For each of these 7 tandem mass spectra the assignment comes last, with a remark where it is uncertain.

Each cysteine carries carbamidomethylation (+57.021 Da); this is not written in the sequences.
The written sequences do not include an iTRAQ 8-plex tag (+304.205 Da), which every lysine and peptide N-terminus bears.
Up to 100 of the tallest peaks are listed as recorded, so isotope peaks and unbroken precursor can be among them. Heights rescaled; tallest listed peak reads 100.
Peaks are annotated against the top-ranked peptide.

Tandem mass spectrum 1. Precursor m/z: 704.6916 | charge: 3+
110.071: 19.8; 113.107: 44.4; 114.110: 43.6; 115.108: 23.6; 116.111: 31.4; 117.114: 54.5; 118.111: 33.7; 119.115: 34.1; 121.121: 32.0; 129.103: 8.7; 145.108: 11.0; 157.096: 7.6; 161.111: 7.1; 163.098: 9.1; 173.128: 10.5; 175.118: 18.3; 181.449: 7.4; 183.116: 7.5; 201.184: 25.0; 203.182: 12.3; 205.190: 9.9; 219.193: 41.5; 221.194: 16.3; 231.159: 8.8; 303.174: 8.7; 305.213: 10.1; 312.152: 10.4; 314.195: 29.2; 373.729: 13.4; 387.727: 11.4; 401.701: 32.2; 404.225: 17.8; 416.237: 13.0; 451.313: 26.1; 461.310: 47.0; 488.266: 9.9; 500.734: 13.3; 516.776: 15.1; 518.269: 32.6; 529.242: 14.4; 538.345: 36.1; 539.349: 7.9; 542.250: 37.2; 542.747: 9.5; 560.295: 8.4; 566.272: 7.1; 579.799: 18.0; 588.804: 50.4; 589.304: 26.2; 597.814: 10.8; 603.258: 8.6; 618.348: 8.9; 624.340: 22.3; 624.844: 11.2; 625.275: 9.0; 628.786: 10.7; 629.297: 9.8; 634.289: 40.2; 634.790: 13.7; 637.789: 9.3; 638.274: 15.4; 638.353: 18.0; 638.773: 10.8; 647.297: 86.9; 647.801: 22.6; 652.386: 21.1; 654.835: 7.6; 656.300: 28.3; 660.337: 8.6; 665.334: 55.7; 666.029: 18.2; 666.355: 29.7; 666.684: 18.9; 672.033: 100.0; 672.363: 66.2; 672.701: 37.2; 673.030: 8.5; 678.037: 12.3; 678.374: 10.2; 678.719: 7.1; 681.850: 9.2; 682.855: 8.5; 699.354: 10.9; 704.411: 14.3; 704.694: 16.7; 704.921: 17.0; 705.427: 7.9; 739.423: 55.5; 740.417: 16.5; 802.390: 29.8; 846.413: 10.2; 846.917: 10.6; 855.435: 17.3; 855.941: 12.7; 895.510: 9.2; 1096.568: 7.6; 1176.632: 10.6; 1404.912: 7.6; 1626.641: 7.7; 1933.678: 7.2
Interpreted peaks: 113.107 (reporter) | 114.110 (reporter) | 115.108 (reporter) | 116.111 (reporter) | 117.114 (reporter) | 118.111 (reporter) | 119.115 (reporter) | 121.121 (reporter) | 231.159 (b1++) | 305.213 (tag ion) | 314.195 (b3-H3PO4++) | 387.727 (b4-H3PO4++) | 416.237 (b5-H3PO4++) | 451.313 (y1) | 461.310 (b1) | 488.266 (b7-H3PO4++) | 516.776 (b8-H3PO4++) | 538.345 (y2) | 539.349 (y2 M+1) | 560.295 (b9-H3PO4++) | 588.804 (b10-H3PO4++) | 589.304 (b10-H3PO4++ M+1) | 628.786 (b10-H2O++) | 629.297 (b10-H2O++ M+1) | 637.789 (b10++) | 652.386 (y3) | 672.033 (prec-H3PO4+++) | 672.363 (prec-H3PO4+++ M+1) | 672.701 (prec-H3PO4+++ M+2) | 673.030 (prec-H3PO4+++ M+3) | 681.850 (b12-H3PO4++) | 704.694 (prec+++) | 739.423 (y4) | 740.417 (y4 M+1) | 895.510 (y6) | 1096.568 (y9)
Likeliest peptide: RPS(ph)FGSGGSGVSNSK
Match confidence: 0.99

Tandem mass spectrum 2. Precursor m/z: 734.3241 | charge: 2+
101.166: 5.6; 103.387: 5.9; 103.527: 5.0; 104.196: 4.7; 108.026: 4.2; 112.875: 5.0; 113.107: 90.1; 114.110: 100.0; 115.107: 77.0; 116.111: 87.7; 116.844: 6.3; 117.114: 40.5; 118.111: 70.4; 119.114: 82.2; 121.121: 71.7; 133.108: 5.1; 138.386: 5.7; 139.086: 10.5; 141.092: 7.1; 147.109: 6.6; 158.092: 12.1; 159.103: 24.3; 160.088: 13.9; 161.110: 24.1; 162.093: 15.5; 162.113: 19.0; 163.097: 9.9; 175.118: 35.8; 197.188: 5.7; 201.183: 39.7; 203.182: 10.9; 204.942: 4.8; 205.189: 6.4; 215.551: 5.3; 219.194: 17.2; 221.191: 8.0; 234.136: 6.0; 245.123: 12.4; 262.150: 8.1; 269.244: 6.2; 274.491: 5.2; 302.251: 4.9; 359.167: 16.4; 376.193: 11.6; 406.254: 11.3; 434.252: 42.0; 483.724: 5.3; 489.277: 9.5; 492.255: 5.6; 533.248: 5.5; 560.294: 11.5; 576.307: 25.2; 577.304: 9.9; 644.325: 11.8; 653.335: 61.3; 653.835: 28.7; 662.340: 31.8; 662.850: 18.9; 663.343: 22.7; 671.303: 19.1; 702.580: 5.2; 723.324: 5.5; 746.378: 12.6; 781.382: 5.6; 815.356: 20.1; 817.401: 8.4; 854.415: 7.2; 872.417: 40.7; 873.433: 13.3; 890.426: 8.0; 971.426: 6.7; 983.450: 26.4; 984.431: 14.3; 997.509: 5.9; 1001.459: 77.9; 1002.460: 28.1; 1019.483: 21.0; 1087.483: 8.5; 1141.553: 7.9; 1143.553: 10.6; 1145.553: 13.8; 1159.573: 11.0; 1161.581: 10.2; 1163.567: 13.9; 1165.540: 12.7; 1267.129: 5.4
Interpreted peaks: 113.107 (reporter) | 114.110 (reporter) | 115.107 (reporter) | 116.111 (reporter) | 117.114 (reporter) | 118.111 (reporter) | 119.114 (reporter) | 121.121 (reporter) | 158.092 (y1-NH3) | 175.118 (y1) | 245.123 (y2-NH3) | 262.150 (y2) | 359.167 (y3-NH3) | 376.193 (y3) | 406.254 (a1) | 434.252 (b1) | 489.277 (y4) | 560.294 (b3-H3PO4) | 576.307 (y5) | 577.304 (y5 M+1) | 746.378 (y7-CH4SO)
Likeliest peptide: EGS(ph)M(ox)SSLNSR
Match confidence: 0.75
Other candidates: EGSM(ox)S(ph)SLNSR (confidence 0.20)
Too few site-determining ions to place the modification firmly.

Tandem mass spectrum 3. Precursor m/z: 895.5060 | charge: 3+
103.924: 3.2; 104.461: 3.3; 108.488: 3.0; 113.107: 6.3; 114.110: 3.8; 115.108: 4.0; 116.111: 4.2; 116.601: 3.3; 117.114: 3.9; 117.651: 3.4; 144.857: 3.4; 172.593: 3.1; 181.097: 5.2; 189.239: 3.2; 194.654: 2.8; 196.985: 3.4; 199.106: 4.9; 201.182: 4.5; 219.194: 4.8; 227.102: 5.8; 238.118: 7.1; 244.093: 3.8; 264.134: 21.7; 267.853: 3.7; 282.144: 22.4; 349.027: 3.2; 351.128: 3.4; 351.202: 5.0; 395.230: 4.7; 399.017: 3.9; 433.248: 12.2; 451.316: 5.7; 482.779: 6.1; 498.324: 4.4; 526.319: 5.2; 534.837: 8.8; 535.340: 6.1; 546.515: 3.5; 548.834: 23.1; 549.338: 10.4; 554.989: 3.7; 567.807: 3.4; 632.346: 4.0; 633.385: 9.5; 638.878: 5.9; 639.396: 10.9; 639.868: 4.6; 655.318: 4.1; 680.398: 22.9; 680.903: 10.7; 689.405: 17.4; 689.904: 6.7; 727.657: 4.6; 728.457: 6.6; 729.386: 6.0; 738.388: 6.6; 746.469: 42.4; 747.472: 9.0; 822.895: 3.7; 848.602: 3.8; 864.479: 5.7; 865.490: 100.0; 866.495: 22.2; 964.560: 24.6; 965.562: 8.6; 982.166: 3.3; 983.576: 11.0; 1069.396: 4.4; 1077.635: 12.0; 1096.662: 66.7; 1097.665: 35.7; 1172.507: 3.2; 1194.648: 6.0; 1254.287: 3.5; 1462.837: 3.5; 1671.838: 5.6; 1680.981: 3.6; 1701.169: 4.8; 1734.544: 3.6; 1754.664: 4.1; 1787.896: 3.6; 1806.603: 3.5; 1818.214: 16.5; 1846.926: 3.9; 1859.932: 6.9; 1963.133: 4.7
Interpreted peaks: 113.107 (reporter) | 114.110 (reporter) | 115.108 (reporter) | 116.111 (reporter) | 117.114 (reporter) | 181.097 (internal PT-H2O) | 199.106 (internal PT) | 227.102 (internal PE) | 433.248 (y5++) | 451.316 (y1) | 482.779 (y6++) | 526.319 (internal PTTLI) | 633.385 (b3) | 639.396 (y3) | 728.457 (b4-H2O) | 746.469 (b4) | 747.472 (b4 M+1) | 865.490 (y5) | 866.495 (y5 M+1) | 964.560 (y6) | 965.562 (y6 M+1) | 983.576 (b7-H3PO4) | 1077.635 (y7) | 1096.662 (b8-H3PO4) | 1097.665 (b8-H3PO4 M+1) | 1194.648 (b8)
Likeliest peptide: NLTLPAS(ph)LPTTLIVPETSK with an M+1 precursor
Match confidence: 0.99

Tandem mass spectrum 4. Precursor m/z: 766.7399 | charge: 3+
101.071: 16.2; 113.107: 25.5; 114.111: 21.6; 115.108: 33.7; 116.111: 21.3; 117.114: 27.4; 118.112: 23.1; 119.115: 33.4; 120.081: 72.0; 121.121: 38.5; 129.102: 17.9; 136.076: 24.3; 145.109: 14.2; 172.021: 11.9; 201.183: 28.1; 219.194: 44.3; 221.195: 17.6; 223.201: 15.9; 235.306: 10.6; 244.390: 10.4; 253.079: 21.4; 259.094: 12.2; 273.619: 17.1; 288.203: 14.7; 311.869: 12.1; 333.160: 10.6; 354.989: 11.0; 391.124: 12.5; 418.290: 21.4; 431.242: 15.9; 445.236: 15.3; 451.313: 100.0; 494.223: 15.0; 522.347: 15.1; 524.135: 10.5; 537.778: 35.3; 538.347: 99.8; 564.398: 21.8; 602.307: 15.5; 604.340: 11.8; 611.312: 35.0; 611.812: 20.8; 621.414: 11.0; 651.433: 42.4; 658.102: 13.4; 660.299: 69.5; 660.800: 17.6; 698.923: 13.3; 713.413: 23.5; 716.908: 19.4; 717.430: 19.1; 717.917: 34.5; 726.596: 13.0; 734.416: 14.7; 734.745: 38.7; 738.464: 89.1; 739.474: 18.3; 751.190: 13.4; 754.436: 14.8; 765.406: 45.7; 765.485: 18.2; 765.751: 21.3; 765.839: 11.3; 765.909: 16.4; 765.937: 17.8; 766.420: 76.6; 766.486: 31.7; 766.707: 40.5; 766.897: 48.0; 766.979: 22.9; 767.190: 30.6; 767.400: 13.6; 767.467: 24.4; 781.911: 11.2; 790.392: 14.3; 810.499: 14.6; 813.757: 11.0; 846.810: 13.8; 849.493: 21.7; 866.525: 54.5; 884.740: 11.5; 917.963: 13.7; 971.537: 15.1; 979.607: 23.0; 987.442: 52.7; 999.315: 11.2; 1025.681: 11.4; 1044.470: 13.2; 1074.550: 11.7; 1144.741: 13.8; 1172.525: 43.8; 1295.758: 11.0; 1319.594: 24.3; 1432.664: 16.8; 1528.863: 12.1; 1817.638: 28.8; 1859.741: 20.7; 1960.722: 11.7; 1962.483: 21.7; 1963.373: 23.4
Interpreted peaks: 101.071 (immonium Q) | 113.107 (reporter) | 114.111 (reporter) | 115.108 (reporter) | 116.111 (reporter) | 117.114 (reporter) | 118.112 (reporter) | 119.115 (reporter) | 121.121 (reporter) | 333.160 (internal GQF) | 451.313 (y1) | 538.347 (y2) | 651.433 (y3) | 734.416 (y11++) | 738.464 (y4) | 739.474 (y4 M+1) | 790.392 (b6-H3PO4) | 849.493 (y5-NH3) | 866.525 (y5) | 979.607 (y6) | 987.442 (b7) | 1044.470 (b8) | 1074.550 (b9-H3PO4) | 1172.525 (b9) | 1319.594 (b10) | 1432.664 (b11)
Likeliest peptide: SSANS(ph)GVGQFLQSLSK
Match confidence: 0.55
Other candidates: S(ph)SANSGVGQFLQSLSK (confidence 0.30); SS(ph)ANSGVGQFLQSLSK (confidence 0.15)
Too few site-determining ions to place the modification firmly.

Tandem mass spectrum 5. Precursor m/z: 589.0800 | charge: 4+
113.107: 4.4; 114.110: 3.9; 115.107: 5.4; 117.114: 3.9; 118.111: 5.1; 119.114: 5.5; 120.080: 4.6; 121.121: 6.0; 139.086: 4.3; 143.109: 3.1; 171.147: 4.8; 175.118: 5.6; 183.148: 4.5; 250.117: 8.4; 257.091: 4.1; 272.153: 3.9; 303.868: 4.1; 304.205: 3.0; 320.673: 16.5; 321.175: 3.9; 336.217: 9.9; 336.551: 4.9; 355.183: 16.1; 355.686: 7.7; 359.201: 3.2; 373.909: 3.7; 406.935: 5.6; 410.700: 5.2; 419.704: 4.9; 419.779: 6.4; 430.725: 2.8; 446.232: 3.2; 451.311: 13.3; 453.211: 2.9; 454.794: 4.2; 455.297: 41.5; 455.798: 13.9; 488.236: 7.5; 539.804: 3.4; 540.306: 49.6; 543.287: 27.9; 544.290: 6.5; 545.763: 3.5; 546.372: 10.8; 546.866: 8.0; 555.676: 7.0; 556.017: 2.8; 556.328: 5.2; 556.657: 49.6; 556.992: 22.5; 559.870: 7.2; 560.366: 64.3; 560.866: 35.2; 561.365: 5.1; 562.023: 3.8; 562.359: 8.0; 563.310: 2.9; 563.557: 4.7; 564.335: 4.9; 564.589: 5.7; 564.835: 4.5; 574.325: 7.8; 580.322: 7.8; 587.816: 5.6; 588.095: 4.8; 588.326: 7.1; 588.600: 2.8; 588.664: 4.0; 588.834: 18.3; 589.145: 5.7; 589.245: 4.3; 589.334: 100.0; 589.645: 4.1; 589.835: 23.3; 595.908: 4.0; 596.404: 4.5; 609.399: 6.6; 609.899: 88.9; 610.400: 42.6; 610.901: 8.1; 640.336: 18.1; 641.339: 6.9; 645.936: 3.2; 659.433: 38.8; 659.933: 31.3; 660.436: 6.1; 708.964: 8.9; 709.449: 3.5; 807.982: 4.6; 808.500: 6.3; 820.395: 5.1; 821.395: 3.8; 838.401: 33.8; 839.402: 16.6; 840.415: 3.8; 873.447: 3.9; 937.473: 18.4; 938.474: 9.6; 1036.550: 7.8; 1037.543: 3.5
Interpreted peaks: 113.107 (reporter) | 114.110 (reporter) | 115.107 (reporter) | 117.114 (reporter) | 118.111 (reporter) | 119.114 (reporter) | 121.121 (reporter) | 175.118 (y1) | 320.673 (y6++) | 321.175 (y6++ M+1) | 355.183 (y7-H3PO4++) | 355.686 (y7-H3PO4++ M+1) | 359.201 (y3) | 419.704 (y8-H3PO4++) | 419.779 (b2++) | 446.232 (y4) | 455.297 (b3++) | 455.798 (b3++ M+1) | 543.287 (y5) | 544.290 (y5 M+1) | 560.366 (b5++) | 560.866 (b5++ M+1) | 561.365 (b5++ M+2) | 564.335 (prec-H3PO4++++) | 564.589 (prec-H3PO4++++ M+1) | 564.835 (prec-H3PO4++++ M+2) | 588.834 (prec++++) | 609.899 (b6++) | 610.400 (b6++ M+1) | 610.901 (b6++ M+2) | 640.336 (y6) | 641.339 (y6 M+1) | 659.433 (b7++) | 659.933 (b7++ M+1) | 660.436 (b7++ M+2) | 708.964 (b8++) | 838.401 (y8-H3PO4) | 839.402 (y8-H3PO4 M+1) | 840.415 (y8-H3PO4 M+2) | 937.473 (y9-H3PO4) | 938.474 (y9-H3PO4 M+1)
Likeliest peptide: TKAPIVVVES(ph)PPSSPR with an M+1 precursor
Match confidence: 0.99

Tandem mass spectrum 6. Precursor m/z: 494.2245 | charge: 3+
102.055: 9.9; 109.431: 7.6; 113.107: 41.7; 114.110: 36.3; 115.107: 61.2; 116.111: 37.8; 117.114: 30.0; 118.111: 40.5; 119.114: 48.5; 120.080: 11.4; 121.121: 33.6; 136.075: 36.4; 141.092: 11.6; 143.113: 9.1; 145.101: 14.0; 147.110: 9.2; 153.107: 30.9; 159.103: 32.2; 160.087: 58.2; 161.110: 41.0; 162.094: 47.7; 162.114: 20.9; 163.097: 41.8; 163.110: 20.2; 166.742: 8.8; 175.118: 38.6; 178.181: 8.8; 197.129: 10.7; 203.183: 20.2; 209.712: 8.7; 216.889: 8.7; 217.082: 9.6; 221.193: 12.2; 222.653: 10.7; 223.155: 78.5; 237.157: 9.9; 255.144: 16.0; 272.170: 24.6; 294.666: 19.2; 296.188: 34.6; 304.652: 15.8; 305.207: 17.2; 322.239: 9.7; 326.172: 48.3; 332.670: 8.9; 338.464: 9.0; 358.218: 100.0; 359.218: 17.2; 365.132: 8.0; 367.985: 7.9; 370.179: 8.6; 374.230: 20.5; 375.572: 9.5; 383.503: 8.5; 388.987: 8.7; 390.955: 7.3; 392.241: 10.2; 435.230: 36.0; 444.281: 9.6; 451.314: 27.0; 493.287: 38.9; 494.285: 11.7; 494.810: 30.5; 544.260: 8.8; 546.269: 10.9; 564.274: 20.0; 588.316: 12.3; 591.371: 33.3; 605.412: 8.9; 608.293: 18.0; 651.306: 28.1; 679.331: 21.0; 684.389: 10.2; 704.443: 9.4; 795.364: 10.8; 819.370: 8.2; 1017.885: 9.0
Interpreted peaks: 102.055 (immonium E) | 113.107 (reporter) | 114.110 (reporter) | 115.107 (reporter) | 116.111 (reporter) | 117.114 (reporter) | 118.111 (reporter) | 119.114 (reporter) | 121.121 (reporter) | 136.075 (immonium Y) | 175.118 (y1) | 255.144 (y2-NH3) | 272.170 (y2) | 305.207 (tag ion) | 435.230 (y3) | 546.269 (y4-H2O) | 564.274 (y4) | 651.306 (y5) | 795.364 (y7)
Likeliest peptide: S(ph)VDGSSEYPR
Match confidence: 0.95

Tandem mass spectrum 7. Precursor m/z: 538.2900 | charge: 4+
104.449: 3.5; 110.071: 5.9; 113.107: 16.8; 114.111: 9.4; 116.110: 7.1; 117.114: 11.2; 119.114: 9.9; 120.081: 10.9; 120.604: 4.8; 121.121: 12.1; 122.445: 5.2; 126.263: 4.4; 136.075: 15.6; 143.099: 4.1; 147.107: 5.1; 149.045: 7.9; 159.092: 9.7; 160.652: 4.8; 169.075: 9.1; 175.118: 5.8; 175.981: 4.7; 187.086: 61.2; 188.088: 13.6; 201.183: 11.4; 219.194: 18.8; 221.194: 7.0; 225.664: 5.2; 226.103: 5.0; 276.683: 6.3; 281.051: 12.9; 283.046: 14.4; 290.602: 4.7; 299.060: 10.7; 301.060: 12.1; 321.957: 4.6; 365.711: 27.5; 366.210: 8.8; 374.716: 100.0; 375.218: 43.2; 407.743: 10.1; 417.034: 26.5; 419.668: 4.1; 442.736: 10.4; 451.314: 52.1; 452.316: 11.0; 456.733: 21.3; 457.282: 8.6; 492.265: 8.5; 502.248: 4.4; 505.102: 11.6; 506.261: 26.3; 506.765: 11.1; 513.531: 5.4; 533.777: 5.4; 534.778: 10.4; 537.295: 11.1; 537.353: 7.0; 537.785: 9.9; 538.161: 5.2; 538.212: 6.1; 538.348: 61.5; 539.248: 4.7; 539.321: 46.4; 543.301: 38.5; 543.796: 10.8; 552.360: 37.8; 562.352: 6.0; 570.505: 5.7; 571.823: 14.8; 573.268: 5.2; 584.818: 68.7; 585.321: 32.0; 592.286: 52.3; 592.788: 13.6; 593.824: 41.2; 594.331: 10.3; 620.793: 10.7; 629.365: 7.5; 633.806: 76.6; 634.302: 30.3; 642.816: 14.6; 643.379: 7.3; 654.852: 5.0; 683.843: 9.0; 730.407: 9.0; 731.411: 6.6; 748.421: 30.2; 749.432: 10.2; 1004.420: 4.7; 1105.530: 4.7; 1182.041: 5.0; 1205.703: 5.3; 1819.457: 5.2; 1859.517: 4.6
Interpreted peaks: none made
Likeliest peptide: unidentified

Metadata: Biological source: Phaeodactylum tricornutum. The diatom Phaeodactylum tricornutum was grown under varying iron levels over a diel cycle, or under short-term nitrogen changes with different nitrogen sources. The proteome and phosphoproteome were profiled with iTRAQ labelling to find phosphorylation changes tied to nutrient status. Run on LTQ Orbitrap Velos.